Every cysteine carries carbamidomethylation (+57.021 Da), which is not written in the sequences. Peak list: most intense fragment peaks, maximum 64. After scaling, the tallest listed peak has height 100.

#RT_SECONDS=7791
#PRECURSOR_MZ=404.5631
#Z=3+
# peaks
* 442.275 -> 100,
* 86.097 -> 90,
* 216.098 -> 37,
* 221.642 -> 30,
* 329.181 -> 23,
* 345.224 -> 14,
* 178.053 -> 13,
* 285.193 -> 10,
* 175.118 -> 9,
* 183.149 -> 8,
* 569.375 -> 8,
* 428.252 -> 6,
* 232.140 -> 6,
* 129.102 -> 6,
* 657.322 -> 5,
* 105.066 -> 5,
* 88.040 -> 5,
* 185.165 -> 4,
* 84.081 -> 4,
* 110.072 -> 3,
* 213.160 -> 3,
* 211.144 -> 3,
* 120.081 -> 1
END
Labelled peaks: 175.118 [y1], 232.140 [y2], 345.224 [y3], 442.275 [y4], 221.642 [y4(2+)], 216.098 [b2], 329.181 [b3], 428.252 [b4], 657.322 [b6], 183.149 [internal LP-CO], 185.165 [internal IV-CO], 211.144 [internal LP], 213.160 [internal IV], 86.097 [imm L/I], 88.040 [imm D]
Candidates, best first:
- SQIVNDLPLGR (0.99)
PTMs: none
Chemical formula: C52H90N16O17
Cleavages seen: 8 of 10
Protein match: Thioredoxin peroxidase (tsaA, Q88NW9)
Order not shown by the fragments: S1-Q2, N5-D6

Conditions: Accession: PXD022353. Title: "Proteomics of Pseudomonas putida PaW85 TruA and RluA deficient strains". Derived from Pseudomonas putida KT2440. Recorded for this sample: strain: PaW85 (KT2440 isogenic); material: whole cells; genotype: truA deletion; medium: M9 glucose + casamino acids; time: mid-log phase. Proteins were digested with trypsin. MS/MS acquired on LTQ Orbitrap XL.